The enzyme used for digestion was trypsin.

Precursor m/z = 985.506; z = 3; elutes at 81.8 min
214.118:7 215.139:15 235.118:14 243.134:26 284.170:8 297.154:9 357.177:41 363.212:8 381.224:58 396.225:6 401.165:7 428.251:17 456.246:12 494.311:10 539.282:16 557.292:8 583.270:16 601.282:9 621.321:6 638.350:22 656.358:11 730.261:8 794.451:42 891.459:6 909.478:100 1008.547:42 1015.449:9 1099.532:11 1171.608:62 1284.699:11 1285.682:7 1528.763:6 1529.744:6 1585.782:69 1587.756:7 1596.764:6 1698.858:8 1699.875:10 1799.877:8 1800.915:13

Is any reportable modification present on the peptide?
Yes, it bears deamidation on N20.

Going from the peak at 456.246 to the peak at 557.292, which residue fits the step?
A difference of 101.046 is observed; it matches threonine (T), residue mass 101.048.

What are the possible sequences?
LENVTVLGDDVTIGDEIYVN(+0.98)GGSVLPHK (confidence 0.99)

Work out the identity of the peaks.
internal NV = 214.118; a2 = 215.139; internal PH = 235.118; b2 = 243.134; y2 = 284.170; b3 = 357.177; y3-H2O = 363.212; y3 = 381.224; internal LGDD = 401.165; a4 = 428.251; b4 = 456.246; y4 = 494.311; b5-H2O = 539.282; b5 = 557.292; b6-H2O = 638.350; b6 = 656.358; y8 = 794.451; y9-H2O = 891.459; y9 = 909.478; y10 = 1008.547; y11 = 1171.608; y12 = 1284.699; y14 = 1528.763; y15 = 1585.782; y16 = 1698.858; y16+i = 1699.875

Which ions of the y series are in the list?
y2, y3, y4, y8, y9, y10, y11, y12, y14, y15 and y16.

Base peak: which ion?
m/z 909.478 is assigned as y9, that is, the last 9 residues (NGGSVLPHK), charge 1+.